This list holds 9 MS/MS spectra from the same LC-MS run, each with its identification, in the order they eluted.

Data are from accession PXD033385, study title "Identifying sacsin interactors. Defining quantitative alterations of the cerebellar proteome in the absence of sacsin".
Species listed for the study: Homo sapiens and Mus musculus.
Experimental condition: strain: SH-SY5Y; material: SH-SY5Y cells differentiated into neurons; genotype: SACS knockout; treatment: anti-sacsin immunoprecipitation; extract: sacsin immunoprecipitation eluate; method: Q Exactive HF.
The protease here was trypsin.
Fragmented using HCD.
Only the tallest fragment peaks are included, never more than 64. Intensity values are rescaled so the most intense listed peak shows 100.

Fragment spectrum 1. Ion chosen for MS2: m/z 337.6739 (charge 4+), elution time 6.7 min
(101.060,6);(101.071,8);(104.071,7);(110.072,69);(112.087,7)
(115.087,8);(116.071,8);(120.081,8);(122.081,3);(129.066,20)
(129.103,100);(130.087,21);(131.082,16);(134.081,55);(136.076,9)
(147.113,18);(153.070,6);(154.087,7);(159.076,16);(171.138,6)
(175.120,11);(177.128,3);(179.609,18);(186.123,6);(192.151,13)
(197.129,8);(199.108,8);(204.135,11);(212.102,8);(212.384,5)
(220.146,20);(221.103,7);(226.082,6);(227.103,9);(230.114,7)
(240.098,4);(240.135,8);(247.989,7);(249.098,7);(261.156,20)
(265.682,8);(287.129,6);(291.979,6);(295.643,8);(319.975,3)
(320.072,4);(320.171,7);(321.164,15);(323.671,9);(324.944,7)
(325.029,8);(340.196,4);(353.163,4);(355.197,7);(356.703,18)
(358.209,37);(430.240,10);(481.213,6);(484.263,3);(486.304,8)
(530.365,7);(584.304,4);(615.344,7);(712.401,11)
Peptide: QQNQHPEKPGGK
P(correct): 99%
Next best: none close
Matched intensity: 50% | Cleavages seen: 7 of 11 | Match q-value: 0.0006
Fragment ions: y1-18 (129.103), immonium H (110.072), y4 (358.209), y1-17 (130.087), y3 (261.156), y7(2+) (356.703), y4(2+) (179.609), y1 (147.113), y3(2+) (131.082), y7 (712.401), y2 (204.135), a1 (101.071), y5 (486.304), int. PGG (212.102), int. PEK (355.197), y6 (615.344), y2-18 (186.123), b4-18 (481.213), b2-17 (240.098), y4-18 (340.196)

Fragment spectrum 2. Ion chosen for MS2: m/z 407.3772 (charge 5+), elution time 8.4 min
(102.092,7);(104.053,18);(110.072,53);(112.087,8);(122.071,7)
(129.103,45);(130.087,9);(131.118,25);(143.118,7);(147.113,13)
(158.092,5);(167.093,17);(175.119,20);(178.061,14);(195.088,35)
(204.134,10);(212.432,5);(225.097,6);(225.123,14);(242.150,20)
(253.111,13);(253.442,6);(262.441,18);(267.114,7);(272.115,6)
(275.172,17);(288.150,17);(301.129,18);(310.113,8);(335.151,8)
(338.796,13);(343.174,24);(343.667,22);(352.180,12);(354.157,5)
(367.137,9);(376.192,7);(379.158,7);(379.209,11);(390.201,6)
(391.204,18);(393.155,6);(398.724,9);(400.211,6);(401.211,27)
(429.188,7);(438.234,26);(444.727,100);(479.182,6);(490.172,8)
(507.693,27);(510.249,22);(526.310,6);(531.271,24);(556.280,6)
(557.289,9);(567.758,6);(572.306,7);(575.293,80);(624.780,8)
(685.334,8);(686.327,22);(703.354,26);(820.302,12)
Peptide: GHDGGHSHGGDMSNRPVC(cam)R
P(correct): 99%
Next best: none close
Matched intensity: 42% | Cleavages seen: 11 of 18 | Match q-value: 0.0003
Fragment ions: y7(2+) (444.727), immonium H (110.072), b2 (195.088), y6(2+) (401.211), b11(2+) (507.693), y4 (531.271), y8(2+) (510.249), y1 (175.119), immonium M (104.053), b8(3+) (262.441), a2 (167.093), b11(3+) (338.796), b4 (367.137), y11(2+) (624.780), y2 (335.151), b3 (310.113), immonium R-17 (112.087), y9(2+) (567.758), int. HS (225.097), b8(2+) (393.155), y1-17 (158.092)

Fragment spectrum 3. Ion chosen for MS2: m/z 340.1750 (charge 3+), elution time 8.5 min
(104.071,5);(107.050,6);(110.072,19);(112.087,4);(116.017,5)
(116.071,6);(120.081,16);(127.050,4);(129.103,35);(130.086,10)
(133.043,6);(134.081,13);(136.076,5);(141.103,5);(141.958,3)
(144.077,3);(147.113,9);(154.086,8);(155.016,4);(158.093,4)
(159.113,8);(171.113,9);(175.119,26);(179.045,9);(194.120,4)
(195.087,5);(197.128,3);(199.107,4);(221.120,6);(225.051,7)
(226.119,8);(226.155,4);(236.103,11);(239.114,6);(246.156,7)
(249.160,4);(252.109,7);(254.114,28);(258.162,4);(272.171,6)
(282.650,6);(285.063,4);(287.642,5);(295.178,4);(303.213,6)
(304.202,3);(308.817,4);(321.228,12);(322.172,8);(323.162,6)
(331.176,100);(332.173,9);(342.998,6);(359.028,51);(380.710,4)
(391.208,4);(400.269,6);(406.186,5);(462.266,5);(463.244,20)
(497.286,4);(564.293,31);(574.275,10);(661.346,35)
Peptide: NGSVPTC(cam)KR
P(correct): 99%
Next best: none close
Matched intensity: 37% | Cleavages seen: 6 of 8 | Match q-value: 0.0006
Fragment ions: y5(2+) (331.176), y5 (661.346), y4 (564.293), y1 (175.119), y3 (463.244), y5-18(2+) (322.172), immonium C(cam) (133.043), y2 (303.213), y4(2+) (282.650), y6(2+) (380.710), y1-17 (158.093), immonium R-17 (112.087), a2 (144.077)

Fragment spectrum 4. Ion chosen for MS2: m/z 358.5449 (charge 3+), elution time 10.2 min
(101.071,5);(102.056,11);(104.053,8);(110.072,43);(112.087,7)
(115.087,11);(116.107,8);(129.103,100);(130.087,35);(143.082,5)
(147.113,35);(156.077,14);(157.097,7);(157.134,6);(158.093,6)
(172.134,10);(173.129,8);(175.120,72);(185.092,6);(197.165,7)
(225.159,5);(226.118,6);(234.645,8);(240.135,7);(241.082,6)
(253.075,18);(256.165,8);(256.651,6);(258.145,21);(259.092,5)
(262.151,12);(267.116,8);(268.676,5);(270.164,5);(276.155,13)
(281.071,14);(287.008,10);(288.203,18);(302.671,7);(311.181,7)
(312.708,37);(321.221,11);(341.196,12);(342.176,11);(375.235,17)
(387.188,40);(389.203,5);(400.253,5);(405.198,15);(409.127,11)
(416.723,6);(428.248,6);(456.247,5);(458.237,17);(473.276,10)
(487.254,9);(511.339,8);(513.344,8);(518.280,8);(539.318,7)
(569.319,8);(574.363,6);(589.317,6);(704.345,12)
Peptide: KLKDAIEEK
P(correct): 99%
Next best: none close
Matched intensity: 38% | Cleavages seen: 7 of 8 | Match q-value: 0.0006
Fragment ions: y1-18 (129.103), y3-18 (387.188), y1-17 (130.087), y1 (147.113), y2-18 (258.145), y3 (405.198), y2 (276.155), y6 (704.345), immonium E (102.056), b4-17(2+) (234.645), y4 (518.280), b5-17 (539.318), int. LKDA (428.248), y5 (589.317), y7(2+) (416.723), b5-17(2+) (270.164), b2-17 (225.159)

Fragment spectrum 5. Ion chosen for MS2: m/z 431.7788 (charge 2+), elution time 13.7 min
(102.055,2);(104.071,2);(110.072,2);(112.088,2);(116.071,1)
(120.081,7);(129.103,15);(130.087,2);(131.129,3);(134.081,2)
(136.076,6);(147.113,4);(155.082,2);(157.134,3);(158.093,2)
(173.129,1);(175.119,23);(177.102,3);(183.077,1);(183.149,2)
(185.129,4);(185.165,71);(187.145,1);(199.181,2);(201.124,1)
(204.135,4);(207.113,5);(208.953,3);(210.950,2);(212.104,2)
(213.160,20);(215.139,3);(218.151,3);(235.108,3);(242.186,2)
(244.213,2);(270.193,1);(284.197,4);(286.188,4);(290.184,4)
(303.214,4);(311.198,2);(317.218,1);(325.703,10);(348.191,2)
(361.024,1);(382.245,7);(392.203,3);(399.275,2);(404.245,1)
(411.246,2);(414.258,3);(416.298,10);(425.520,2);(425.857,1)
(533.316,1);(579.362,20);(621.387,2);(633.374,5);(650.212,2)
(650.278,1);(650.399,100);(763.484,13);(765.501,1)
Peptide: VIAYLKR
P(correct): 98%
Next best: none close
Matched intensity: 77% | Cleavages seen: 6 of 6 | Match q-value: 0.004
Fragment ions: y5 (650.399), a2 (185.165), y1 (175.119), y4 (579.362), b2 (213.160), y6 (763.484), y5(2+) (325.703), y3 (416.298), y6(2+) (382.245), immonium Y (136.076), y5-17 (633.374), int. AY-28 (207.113), y4(2+) (290.184), y2 (303.214), b3 (284.197), int. IA (185.129), y2-17 (286.188), int. AY (235.108), int. IA-28 (157.134), int. LK (242.186), y3-17 (399.275), int. IAY (348.191), y1-17 (158.093), immonium R-17 (112.088)

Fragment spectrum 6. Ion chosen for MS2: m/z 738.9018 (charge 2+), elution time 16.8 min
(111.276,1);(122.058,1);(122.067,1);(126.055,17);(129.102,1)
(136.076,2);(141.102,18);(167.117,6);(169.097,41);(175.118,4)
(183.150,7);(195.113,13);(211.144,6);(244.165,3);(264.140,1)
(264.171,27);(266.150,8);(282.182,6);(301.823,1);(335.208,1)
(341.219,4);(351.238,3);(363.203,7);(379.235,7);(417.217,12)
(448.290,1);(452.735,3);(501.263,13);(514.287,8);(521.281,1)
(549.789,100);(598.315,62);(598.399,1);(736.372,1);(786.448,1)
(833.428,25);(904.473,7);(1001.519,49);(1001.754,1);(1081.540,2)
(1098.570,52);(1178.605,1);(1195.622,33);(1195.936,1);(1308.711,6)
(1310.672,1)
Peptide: APLPPPAPSQFQAR
P(correct): 99%
Next best: none close
Matched intensity: 91% | Cleavages seen: 9 of 13 | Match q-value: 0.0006
Fragment ions: y10(2+) (549.789), y11(2+) (598.315), y10 (1098.570), y9 (1001.519), b2 (169.097), y11 (1195.622), b3-18 (264.171), y7 (833.428), a2 (141.102), y9(2+) (501.263), int. PP (195.113), y7(2+) (417.217), int. PPA (266.150), int. PL-28 (183.150), b4 (379.235), int. PPPA (363.203), y8 (904.473), y12 (1308.711), b3 (282.182), int. PL (211.144), int. PP-28 (167.117), y1 (175.118), y8(2+) (452.735), a4 (351.238), y10-17 (1081.540), y6 (736.372), y11-17 (1178.605), y4 (521.281)

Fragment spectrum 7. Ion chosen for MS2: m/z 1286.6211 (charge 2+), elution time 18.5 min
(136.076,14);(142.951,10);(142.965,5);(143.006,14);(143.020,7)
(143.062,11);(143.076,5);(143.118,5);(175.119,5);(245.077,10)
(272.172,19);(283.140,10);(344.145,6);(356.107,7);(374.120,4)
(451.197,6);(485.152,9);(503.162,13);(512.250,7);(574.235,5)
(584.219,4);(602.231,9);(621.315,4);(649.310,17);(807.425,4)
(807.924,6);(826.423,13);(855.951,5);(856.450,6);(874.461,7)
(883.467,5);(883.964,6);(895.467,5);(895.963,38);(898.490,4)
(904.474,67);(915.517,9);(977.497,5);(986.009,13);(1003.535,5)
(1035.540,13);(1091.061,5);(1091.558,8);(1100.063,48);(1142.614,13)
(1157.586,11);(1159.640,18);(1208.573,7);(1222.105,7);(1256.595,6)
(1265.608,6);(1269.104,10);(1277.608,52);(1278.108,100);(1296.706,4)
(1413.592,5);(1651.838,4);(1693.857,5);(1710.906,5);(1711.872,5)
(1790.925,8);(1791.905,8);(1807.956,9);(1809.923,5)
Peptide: EEDEVYPPGPYHPFPNYIRPR
P(correct): 99%
Next best: none close
Matched intensity: 78% | Cleavages seen: 13 of 20 | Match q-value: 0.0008
Fragment ions: precursor-17(2+) (1278.108), y15(2+) (904.474), precursor-18(2+) (1277.608), y18(2+) (1100.063), y15-17(2+) (895.963), y2 (272.172), y9 (1159.640), int. PPGPYH (649.310), immonium Y (136.076), y16(2+) (986.009), y9-17 (1142.614), y17(2+) (1035.540), b4 (503.162), y19(2+) (1157.586), int. ED (245.077), y15 (1807.956), b4-18 (485.152), y7 (915.517), b5 (602.231), y15-17 (1790.925), y18-17(2+) (1091.558), y20(2+) (1222.105), int. PPGPY (512.250), b3-18 (356.107), int. DEV (344.145), y13(2+) 13C (807.924), y14(2+) 13C (856.450), b12 (1413.592), y14-17 (1693.857), y18-18(2+) (1091.061), y14(2+) (855.951), y1 (175.119), y16-17(2+) (977.497), y14 (1710.906), a5 (574.235), b5-18 (584.219), b3 (374.120), y7-17 (898.490), y13(2+) (807.425), y10 (1296.706)

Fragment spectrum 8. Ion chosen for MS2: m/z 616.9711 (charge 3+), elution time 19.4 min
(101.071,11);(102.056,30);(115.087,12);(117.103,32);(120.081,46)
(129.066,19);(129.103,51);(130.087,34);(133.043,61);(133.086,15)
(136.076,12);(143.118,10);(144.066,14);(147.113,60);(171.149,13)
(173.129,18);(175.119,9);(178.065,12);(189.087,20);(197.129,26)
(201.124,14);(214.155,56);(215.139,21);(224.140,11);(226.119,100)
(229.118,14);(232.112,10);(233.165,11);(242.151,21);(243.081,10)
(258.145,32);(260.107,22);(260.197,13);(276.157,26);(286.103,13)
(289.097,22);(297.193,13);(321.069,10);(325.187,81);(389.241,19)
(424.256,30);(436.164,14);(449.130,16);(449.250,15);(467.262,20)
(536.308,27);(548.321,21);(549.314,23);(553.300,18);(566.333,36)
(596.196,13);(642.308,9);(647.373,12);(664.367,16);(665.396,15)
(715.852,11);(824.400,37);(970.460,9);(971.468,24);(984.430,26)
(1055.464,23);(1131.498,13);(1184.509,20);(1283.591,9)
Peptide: QIPQVVEAC(cam)C(cam)QFIEK
P(correct): 99%
Next best: none close
Matched intensity: 60% | Cleavages seen: 12 of 14 | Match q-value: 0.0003
Fragment ions: int. PQV (325.187), immonium C(cam) (133.043), y1 (147.113), a2 (214.155), y1-18 (129.103), immonium F (120.081), y6 (824.400), b5 (566.333), y1-17 (130.087), y2-18 (258.145), immonium E (102.056), int. PQVV (424.256), y4 (536.308), y2 (276.157), y7 (984.430), y8 (1055.464), b2 (242.151), b5-18 (548.321), b4 (467.262), y9 (1184.509), y3 (389.241), int. PQVVE (553.300), int. C(cam)C(cam)Q (449.130), y5 (664.367), b4-18 (449.250), b6 (665.396), int. C(cam)QF (436.164), int. C(cam)C(cam)QF (596.196), a1 (101.071), b2-18 (224.140), y10 (1283.591)

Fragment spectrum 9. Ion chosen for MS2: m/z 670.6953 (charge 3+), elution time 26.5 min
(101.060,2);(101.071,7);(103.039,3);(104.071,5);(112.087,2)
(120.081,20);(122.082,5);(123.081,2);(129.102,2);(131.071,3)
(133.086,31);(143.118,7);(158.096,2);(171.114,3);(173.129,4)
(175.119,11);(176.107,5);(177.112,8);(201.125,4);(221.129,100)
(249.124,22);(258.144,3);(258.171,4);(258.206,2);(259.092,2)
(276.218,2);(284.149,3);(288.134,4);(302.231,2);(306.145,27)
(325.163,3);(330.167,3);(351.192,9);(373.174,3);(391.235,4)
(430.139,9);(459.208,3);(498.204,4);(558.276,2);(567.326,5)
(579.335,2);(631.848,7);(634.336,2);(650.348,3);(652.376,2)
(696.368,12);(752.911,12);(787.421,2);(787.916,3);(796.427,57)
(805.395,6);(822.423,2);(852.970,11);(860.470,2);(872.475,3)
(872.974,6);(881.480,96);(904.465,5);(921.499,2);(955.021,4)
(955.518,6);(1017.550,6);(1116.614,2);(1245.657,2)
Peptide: TFGISLEEVLVNEFTRR
P(correct): 99%
Next best: none close
Matched intensity: 78% | Cleavages seen: 12 of 16 | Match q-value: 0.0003
Fragment ions: a2 (221.129), y15(2+) (881.480), y13(2+) (796.427), b3 (306.145), b2 (249.124), immonium F (120.081), y11(2+) (696.368), y12(2+) (752.911), y14(2+) (852.970), y1 (175.119), y10(2+) (631.848), int. GI-28 (143.118), y6-17 (805.395), y16(2+) 13C (955.518), y8-17 (1017.550), y15-17(2+) (872.974), y7-17 (904.465), y9(2+) (567.326), y16(2+) (955.021), int. IS (201.125), int. IS-28 (173.129), b3-18 (288.134), y15-18(2+) (872.475), int. GIS (258.144), y13-17(2+) (787.916), int. SLEE (459.208), int. GI (171.114), int. SLE (330.167), y9-17 (1116.614), y4 (579.335), y13-18(2+) (787.421), y6 (822.423), y10-17 (1245.657), immonium R-17 (112.087), y7 (921.499), int. EE (259.092)